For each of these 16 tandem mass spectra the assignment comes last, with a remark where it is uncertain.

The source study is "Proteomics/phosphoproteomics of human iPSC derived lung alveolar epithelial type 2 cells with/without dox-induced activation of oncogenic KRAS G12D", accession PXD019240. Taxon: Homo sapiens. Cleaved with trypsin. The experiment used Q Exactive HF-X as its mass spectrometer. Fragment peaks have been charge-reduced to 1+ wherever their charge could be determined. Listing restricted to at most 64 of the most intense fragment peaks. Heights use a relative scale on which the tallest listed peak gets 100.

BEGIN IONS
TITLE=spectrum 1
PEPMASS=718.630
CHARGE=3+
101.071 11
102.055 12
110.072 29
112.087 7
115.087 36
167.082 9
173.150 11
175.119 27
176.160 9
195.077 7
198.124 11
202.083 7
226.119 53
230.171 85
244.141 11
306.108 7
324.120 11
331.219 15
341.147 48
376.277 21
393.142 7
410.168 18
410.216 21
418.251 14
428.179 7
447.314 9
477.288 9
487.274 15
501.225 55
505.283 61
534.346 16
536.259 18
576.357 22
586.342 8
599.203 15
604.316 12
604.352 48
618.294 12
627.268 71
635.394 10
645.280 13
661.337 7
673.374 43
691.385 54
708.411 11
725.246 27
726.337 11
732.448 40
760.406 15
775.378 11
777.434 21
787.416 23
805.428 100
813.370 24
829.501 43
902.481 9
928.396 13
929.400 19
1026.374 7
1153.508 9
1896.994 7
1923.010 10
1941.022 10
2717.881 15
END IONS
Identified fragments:
Q immonium: 101.07
R-NH3 immonium: 112.09
y1: 175.12
intact tag: 230.17
y2-H3PO4: 244.14
b1: 331.22
int PQD: 341.15
b2: 418.25
a3: 477.29
b3-H2O: 487.27
y4-H3PO4: 501.23
b3: 505.28
a4: 576.36
b4-H2O: 586.34
y4: 599.20
b4: 604.35
y6-H3PO4: 645.28
b5-H2O: 673.37
b5: 691.39
y6-H2O: 725.25
a6: 777.43
b6-H2O: 787.42
b6: 805.43
b7: 902.48
y9-H3PO4: 1026.37
Top hit: [+229.1629]-TSSVSNPQDS[+79.9663]VGSPC[+57.0215]S[+79.9663]R
Match probability: 65%
Alternative assignments: [+229.1629]-TSSVSNPQDSVGS[+79.9663]PC[+57.0215]S[+79.9663]R, probability 35%
The doubt is over which residue is modified.

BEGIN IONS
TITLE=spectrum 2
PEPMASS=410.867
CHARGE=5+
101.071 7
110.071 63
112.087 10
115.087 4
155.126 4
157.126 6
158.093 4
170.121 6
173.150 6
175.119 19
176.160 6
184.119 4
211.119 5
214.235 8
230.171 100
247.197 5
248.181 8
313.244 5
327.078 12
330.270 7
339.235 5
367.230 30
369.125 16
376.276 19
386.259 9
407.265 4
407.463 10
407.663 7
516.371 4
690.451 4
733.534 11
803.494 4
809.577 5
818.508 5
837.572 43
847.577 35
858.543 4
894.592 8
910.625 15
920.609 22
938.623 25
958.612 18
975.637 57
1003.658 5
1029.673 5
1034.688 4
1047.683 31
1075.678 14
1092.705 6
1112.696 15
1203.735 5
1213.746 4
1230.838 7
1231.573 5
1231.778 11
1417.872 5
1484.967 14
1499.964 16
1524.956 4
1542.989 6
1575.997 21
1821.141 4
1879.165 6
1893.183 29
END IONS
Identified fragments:
Q immonium: 101.07
H immonium: 110.07
b1 2+: 184.12
intact tag: 230.17
a1: 339.24
b1: 367.23
y1: 376.28
prec-H2O 5+: 407.27
prec-NH3 5+: 407.46
prec-NH3 5+ iso1: 407.66
y2: 733.53
a3: 809.58
b3: 837.57
y3: 847.58
a4: 910.63
b4-H2O: 920.61
b4: 938.62
y4-NH3: 958.61
y4: 975.64
a5: 1047.68
b5: 1075.68
y5: 1112.70
b6: 1203.74
y6: 1213.75
Top hit: [+229.1629]-HIK[+229.1629]THQNK[+229.1629]K[+229.1629]
Match probability: 99%

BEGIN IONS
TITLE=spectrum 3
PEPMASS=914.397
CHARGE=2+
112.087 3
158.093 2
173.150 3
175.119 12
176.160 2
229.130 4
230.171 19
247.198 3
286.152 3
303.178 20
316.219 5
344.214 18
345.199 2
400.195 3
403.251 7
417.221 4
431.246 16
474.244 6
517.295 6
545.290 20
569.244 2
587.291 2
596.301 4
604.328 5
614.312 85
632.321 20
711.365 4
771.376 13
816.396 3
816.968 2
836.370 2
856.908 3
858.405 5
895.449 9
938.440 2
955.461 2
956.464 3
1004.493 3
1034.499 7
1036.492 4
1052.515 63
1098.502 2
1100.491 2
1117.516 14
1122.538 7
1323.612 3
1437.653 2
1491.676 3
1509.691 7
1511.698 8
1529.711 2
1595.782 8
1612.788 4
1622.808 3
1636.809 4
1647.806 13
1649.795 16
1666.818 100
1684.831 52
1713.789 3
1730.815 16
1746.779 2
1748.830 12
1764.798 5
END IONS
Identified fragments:
R-NH3 immonium: 112.09
y1-NH3: 158.09
y1: 175.12
intact tag: 230.17
y2-NH3: 286.15
y2: 303.18
a1: 316.22
b1: 344.21
y3-NH3: 400.20
a2: 403.25
y3: 417.22
b2: 431.25
a3: 517.30
b3: 545.29
y5-CH4SO: 587.29
a4: 604.33
b4-H2O: 614.31
b4: 632.32
b5-H2O: 711.37
y7-CH4SO: 771.38
b7-H3PO4: 895.45
y10-H3PO4: 1098.50
Top hit: [+229.1629]-NSNSPPS[+79.9663]PSSM[+15.9949]NQR
Match probability: 75%
Alternative assignments: [+229.1629]-NSNSPPSPS[+79.9663]SM[+15.9949]NQR, probability 10%; [+229.1629]-NSNSPPSPSS[+79.9663]M[+15.9949]NQR, probability 10%
The doubt is over which residue is modified.

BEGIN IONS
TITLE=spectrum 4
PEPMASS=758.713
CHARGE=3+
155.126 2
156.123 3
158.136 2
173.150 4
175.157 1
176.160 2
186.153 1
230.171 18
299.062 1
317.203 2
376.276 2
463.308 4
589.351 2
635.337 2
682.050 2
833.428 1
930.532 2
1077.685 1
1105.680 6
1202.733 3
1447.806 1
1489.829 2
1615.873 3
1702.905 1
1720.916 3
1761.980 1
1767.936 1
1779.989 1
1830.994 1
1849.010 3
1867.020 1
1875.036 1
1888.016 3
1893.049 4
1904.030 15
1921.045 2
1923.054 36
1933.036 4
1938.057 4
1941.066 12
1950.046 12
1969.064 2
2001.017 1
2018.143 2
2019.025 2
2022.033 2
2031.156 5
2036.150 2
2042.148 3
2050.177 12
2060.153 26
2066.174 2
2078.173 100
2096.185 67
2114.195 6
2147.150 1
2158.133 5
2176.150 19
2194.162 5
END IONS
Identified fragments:
intact tag: 230.17
b1: 317.20
y1: 376.28
y2: 463.31
y4-H3PO4: 589.35
b4: 635.34
y7-H3PO4: 930.53
b10-H3PO4: 1489.83
Top hit: [+229.1629]-SGFNS[+79.9663]K[+229.1629]SGQRGS[+79.9663]SK[+229.1629]
Match probability: 45%
Alternative assignments: [+229.1629]-SGFNSK[+229.1629]S[+79.9663]GQRGS[+79.9663]SK[+229.1629], probability 40%; something else, probability 15%
The doubt is over which residue is modified.

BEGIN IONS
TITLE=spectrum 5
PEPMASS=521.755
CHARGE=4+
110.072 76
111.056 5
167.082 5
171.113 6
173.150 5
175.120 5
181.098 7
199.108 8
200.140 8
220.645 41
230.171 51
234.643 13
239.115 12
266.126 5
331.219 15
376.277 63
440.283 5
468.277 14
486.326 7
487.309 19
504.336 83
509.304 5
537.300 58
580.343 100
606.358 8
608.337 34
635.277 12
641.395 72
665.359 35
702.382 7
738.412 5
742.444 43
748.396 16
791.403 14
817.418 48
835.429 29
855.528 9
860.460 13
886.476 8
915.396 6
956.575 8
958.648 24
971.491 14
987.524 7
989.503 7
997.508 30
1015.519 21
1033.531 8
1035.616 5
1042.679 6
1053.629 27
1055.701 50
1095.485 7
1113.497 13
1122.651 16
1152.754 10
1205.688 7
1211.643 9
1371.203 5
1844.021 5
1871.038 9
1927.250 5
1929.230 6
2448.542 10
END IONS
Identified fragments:
H immonium: 110.07
int PT-CO: 171.11
int PT-H2O: 181.10
int PT: 199.11
intact tag: 230.17
b2 2+: 234.64
int TH: 239.12
int HQ: 266.13
b1: 331.22
y1: 376.28
a2: 440.28
b2: 468.28
y2-H2O: 486.33
y2-NH3: 487.31
y2: 504.34
b3-H3PO4: 537.30
b4-H3PO4: 608.34
b3: 635.28
y3: 641.40
b5-H3PO4: 665.36
y4: 742.44
y5: 855.53
y6: 956.58
y7-H2O: 1035.62
y7: 1053.63
y8-H3PO4: 1122.65
Top hit: [+229.1629]-THS[+79.9663]AGTS[+79.9663]PTITHQK[+229.1629]
Match probability: 90%

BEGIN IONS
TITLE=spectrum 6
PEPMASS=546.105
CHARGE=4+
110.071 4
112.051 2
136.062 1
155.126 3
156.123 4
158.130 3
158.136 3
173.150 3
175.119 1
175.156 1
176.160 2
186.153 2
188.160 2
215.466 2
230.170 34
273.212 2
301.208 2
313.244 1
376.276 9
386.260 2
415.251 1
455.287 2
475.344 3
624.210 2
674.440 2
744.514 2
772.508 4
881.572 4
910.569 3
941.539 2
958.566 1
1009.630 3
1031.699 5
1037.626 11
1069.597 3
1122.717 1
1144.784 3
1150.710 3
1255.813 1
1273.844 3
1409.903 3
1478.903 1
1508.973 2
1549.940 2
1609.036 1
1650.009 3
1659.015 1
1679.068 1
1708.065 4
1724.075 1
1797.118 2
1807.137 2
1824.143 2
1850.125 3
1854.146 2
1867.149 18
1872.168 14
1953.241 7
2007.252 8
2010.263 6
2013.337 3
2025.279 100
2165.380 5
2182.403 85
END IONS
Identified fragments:
H immonium: 110.07
intact tag: 230.17
a1: 273.21
b1: 301.21
y1: 376.28
b2: 415.25
b4 2+: 455.29
y2: 475.34
y4: 674.44
a3: 744.51
b3: 772.51
a5: 1009.63
y5: 1031.70
b5: 1037.63
a6: 1122.72
y6: 1144.78
b6: 1150.71
y7-NH3: 1255.81
y8: 1409.90
Top hit: [+229.1629]-ANK[+229.1629]HQIK[+229.1629]QAVK[+229.1629]
Match probability: 90%

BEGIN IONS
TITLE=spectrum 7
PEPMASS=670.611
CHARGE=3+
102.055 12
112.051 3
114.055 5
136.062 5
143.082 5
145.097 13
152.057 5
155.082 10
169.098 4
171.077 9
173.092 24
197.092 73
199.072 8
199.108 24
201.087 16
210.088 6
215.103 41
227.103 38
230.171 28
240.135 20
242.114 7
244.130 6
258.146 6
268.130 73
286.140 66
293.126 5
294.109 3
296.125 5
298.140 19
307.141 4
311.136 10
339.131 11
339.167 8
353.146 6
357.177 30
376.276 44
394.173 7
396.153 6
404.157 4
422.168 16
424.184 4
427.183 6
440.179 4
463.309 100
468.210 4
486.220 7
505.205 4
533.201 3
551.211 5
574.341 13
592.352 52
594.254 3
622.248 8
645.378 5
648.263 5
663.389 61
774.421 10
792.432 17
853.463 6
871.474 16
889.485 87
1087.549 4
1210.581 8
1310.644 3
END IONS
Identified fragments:
E immonium: 102.06
b1: 114.06
int AA: 143.08
int TA-CO: 145.10
int TA-H2O: 155.08
int TA: 173.09
b2-H2O: 197.09
int EP-CO: 199.11
int AE: 201.09
b2: 215.10
int EP: 227.10
intact tag: 230.17
int TAA: 244.13
a3: 258.15
b3-H2O: 268.13
b3: 286.14
int PEA: 298.14
b4-H2O: 339.17
b4: 357.18
y1: 376.28
int EPEA: 427.18
y2: 463.31
b5-H2O: 468.21
b5: 486.22
y3-H2O: 574.34
y3: 592.35
y4-H2O: 645.38
y4: 663.39
y5-H2O: 774.42
y5: 792.43
y6-H2O: 871.47
y6: 889.49
y8-H3PO4: 1087.55
Top hit: [+42.0106]-ATAAETS[+79.9663]AS[+79.9663]EPEAESK[+229.1629]
Match probability: 45%
Alternative assignments: [+42.0106]-ATAAET[+79.9663]SAS[+79.9663]EPEAESK[+229.1629], probability 45%; [+42.0106]-ATAAET[+79.9663]S[+79.9663]ASEPEAESK[+229.1629], probability 10%
The doubt is over which residue is modified.

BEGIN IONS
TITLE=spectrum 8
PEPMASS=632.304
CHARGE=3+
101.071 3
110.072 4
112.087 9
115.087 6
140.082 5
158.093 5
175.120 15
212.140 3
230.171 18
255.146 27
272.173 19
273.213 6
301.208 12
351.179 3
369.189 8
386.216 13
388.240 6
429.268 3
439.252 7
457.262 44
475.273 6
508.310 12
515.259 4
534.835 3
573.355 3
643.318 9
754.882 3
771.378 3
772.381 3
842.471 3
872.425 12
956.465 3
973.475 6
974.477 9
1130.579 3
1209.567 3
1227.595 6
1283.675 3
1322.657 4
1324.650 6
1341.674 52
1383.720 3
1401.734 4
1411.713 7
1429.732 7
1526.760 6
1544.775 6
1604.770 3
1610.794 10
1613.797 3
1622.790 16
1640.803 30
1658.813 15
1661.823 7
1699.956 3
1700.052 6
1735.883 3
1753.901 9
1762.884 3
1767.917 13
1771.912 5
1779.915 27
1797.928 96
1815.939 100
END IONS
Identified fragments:
Q immonium: 101.07
R-NH3 immonium: 112.09
y1-NH3: 158.09
y1: 175.12
intact tag: 230.17
y2-NH3: 255.15
y2: 272.17
a1: 273.21
b1: 301.21
y3-NH3: 369.19
y3: 386.22
b2: 388.24
b3-H2O: 457.26
b3: 475.27
y4: 515.26
y5: 643.32
y6: 771.38
b6: 842.47
y7: 872.43
y11-H3PO4: 1322.66
b11-H3PO4: 1411.71
Top hit: [+229.1629]-ASSPNRT[+79.9663]TQQENPR
Match probability: 85%
Alternative assignments: [+229.1629]-ASS[+79.9663]PNRTTQQENPR, probability 10%
The doubt is over which residue is modified.

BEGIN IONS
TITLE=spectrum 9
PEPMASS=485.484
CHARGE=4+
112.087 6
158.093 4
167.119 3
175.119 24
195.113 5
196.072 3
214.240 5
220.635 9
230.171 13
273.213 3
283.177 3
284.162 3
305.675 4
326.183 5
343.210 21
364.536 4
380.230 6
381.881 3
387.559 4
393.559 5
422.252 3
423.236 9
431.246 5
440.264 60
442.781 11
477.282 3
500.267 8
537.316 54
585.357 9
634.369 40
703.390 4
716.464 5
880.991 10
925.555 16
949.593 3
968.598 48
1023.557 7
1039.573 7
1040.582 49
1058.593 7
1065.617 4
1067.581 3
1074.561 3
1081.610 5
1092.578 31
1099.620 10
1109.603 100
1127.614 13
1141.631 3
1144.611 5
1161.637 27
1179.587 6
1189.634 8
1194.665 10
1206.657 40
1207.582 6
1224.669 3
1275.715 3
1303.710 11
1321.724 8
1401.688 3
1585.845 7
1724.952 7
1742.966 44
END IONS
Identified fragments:
R-NH3 immonium: 112.09
y1-NH3: 158.09
y1: 175.12
y4 2+: 220.64
intact tag: 230.17
y3-NH3: 326.18
y3: 343.21
y4-H2O: 422.25
y4-NH3: 423.24
b2: 431.25
y4: 440.26
b3-H3PO4: 500.27
y5: 537.32
y6: 634.37
y7-H3PO4: 703.39
b6-H3PO4: 925.56
b7-H3PO4: 1040.58
b8-H3PO4: 1207.58
b10-H3PO4: 1401.69
Top hit: [+229.1629]-SNS[+79.9663]LRRDS[+79.9663]PPPPAR
Match probability: 85%
Alternative assignments: [+229.1629]-S[+79.9663]NSLRRDS[+79.9663]PPPPAR, probability 15%
The doubt is over which residue is modified.

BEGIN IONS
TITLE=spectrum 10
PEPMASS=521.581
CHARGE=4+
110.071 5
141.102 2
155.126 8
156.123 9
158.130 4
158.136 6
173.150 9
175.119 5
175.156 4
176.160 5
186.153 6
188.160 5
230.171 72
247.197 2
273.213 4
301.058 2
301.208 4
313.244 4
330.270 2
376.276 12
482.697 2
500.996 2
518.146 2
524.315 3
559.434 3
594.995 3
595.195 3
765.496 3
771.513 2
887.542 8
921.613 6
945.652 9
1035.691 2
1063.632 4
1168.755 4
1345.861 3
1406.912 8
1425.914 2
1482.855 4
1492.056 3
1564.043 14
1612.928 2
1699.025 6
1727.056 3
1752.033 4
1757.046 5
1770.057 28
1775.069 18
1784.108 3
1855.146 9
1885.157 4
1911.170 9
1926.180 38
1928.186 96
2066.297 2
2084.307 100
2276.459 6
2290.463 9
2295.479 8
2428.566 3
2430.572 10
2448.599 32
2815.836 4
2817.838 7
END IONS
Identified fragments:
intact tag: 230.17
a1: 273.21
b1: 301.21
y1: 376.28
y4: 921.61
b6: 1063.63
y8-H2O: 1564.04
Top hit: [+229.1629]-ASNGK[+229.1629]FVTSK[+229.1629]K[+229.1629]
Match probability: 90%

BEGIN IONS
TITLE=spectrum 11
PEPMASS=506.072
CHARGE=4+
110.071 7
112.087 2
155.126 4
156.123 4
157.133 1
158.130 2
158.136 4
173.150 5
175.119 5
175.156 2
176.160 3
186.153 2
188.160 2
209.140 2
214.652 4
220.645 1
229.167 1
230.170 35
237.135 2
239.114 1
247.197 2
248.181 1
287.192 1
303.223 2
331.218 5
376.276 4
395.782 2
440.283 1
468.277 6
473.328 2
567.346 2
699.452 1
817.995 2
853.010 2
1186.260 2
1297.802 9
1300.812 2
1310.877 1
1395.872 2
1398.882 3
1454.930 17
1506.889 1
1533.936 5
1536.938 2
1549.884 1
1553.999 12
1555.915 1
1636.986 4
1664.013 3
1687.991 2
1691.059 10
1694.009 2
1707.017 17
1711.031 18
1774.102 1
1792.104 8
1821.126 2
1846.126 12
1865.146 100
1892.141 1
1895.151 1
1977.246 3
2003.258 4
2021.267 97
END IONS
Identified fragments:
H immonium: 110.07
intact tag: 230.17
a1: 303.22
b1: 331.22
y1: 376.28
y3 2+: 395.78
a2: 440.28
b2: 468.28
b3: 567.35
y6 2+: 699.45
y5: 1310.88
y7: 1454.93
y8: 1554.00
y9: 1691.06
prec: 2021.27
Top hit: [+229.1629]-THVGSYK[+229.1629]GK[+229.1629]K[+229.1629]
Match probability: 90%

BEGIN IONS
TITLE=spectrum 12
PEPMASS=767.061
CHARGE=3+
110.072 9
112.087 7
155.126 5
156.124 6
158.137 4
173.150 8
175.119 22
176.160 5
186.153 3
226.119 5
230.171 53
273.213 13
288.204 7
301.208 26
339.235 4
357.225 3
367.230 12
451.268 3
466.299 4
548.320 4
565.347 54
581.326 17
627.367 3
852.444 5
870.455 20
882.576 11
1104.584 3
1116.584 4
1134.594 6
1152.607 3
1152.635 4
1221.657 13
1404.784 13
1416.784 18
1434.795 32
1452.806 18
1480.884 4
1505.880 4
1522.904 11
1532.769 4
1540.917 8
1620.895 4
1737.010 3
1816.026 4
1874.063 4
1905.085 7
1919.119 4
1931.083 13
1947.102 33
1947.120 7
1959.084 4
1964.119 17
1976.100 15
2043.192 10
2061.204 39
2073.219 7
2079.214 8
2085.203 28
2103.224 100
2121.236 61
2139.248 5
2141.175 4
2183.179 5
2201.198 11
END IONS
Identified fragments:
H immonium: 110.07
R-NH3 immonium: 112.09
y1: 175.12
intact tag: 230.17
y2: 288.20
a1: 339.24
y3-H3PO4: 357.23
b1: 367.23
b2: 466.30
b3: 581.33
y6-H3PO4: 882.58
b8: 1152.64
b9-H3PO4: 1221.66
y12-H3PO4: 1620.90
Top hit: [+229.1629]-HVDSLSQRS[+79.9663]PK[+229.1629]AS[+79.9663]LR
Match probability: 85%
Alternative assignments: something else, probability 15%

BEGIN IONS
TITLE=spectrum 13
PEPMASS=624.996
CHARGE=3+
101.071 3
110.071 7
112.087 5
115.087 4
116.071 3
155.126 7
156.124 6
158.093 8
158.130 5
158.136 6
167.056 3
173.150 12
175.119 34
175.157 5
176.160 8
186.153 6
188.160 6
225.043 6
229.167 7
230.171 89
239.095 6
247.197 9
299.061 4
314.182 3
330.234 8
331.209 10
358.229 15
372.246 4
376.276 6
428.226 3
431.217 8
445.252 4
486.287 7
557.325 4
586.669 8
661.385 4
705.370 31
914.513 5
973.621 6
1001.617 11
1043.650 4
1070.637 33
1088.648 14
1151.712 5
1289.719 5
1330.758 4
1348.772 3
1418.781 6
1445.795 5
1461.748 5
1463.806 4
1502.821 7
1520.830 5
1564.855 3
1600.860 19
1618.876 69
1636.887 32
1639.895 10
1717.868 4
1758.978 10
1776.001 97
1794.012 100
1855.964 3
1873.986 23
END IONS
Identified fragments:
Q immonium: 101.07
R-NH3 immonium: 112.09
y1-NH3: 158.09
y1: 175.12
intact tag: 230.17
y3-NH3: 314.18
a1: 330.23
y3: 331.21
b1: 358.23
y4-NH3: 428.23
y4: 445.25
b2: 486.29
b3: 557.33
y6: 705.37
a5: 973.62
b5: 1001.62
b6-H3PO4: 1070.64
y10-H3PO4: 1289.72
b8-H3PO4: 1330.76
Top hit: [+229.1629]-QQASK[+229.1629]S[+79.9663]PYNGVR
Match probability: 95%

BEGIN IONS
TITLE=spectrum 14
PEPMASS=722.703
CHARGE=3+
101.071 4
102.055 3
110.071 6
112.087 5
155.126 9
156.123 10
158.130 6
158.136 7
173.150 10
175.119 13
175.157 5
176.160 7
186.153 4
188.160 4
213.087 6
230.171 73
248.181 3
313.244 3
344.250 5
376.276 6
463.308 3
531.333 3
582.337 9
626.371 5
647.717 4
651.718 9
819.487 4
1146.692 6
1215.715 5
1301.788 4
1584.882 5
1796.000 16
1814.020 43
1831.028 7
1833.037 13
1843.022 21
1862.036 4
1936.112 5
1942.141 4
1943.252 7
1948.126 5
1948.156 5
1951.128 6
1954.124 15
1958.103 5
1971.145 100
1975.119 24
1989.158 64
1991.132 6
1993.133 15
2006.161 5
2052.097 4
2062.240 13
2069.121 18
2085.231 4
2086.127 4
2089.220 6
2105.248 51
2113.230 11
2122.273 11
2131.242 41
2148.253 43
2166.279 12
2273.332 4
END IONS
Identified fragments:
R-NH3 immonium: 112.09
intact tag: 230.17
y1: 376.28
y2: 463.31
y3: 626.37
y5: 1146.69
y6-H3PO4: 1215.72
Top hit: [+229.1629]-RSS[+79.9663]NVS[+79.9663]YK[+229.1629]YSK[+229.1629]
Match probability: 40%
Alternative assignments: [+229.1629]-RS[+79.9663]SNVS[+79.9663]YK[+229.1629]YSK[+229.1629], probability 35%; [+229.1629]-RS[+79.9663]S[+79.9663]NVSYK[+229.1629]YSK[+229.1629], probability 10%
The doubt is over which residue is modified.

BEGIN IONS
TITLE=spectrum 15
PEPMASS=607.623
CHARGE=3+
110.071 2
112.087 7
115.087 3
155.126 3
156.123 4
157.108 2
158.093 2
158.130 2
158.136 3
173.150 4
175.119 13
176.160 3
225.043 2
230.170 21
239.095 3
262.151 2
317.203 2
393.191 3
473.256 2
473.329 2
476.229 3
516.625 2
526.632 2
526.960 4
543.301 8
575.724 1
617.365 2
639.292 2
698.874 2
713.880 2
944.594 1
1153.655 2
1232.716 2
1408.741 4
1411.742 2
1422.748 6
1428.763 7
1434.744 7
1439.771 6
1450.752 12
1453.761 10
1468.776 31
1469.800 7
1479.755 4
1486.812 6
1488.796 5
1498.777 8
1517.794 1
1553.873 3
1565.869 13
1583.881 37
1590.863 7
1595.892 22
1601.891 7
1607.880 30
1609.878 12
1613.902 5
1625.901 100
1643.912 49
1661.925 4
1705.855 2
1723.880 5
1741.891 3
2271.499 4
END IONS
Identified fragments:
R-NH3 immonium: 112.09
y1-H2O: 157.11
y1-NH3: 158.09
y1: 175.12
intact tag: 230.17
y2: 262.15
b1: 317.20
y3: 393.19
b3-H3PO4: 473.26
y4-H3PO4: 476.23
y5-H3PO4: 639.29
Top hit: [+229.1629]-SS[+79.9663]SK[+229.1629]RYT[+79.9663]MSR
Match probability: 50%
Alternative assignments: [+229.1629]-SSS[+79.9663]K[+229.1629]RYT[+79.9663]MSR, probability 35%; something else, probability 15%
The doubt is over which residue is modified.

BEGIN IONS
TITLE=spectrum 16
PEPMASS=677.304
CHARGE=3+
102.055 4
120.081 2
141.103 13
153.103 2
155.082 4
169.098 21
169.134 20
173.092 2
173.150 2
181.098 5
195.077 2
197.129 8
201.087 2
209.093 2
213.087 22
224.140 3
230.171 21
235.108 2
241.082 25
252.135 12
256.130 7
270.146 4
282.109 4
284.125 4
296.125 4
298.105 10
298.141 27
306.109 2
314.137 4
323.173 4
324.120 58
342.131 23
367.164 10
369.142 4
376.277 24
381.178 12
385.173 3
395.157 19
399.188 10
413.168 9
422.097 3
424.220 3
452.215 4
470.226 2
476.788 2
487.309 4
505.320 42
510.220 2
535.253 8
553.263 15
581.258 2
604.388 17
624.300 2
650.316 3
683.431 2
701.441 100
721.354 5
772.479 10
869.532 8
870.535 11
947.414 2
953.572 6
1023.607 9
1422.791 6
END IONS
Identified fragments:
E immonium: 102.06
int AP-CO: 141.10
int TA-H2O: 155.08
int AP: 169.10
int PV-CO: 169.13
int TA: 173.09
int PV: 197.13
int AE: 201.09
intact tag: 230.17
b2-H3PO4: 241.08
int TAP-H2O: 252.14
int TAP: 270.15
int PAE: 298.14
b3-H3PO4: 342.13
y1: 376.28
int ETAP: 399.19
b4-H3PO4: 413.17
b3-H2O: 422.10
int PAETA: 470.23
y7-H3PO4 2+: 476.79
y2-H2O: 487.31
y2: 505.32
b5-H3PO4: 510.22
b6-H3PO4: 581.26
y3: 604.39
y4-H2O: 683.43
y4: 701.44
y5: 772.48
y6: 869.53
y8-H3PO4: 1023.61
Top hit: [+42.0106]-S[+79.9663]ETAPAETAT[+79.9663]PAPVEK[+229.1629]
Match probability: 80%
Alternative assignments: [+42.0106]-SET[+79.9663]APAETAT[+79.9663]PAPVEK[+229.1629], probability 15%
The doubt is over which residue is modified.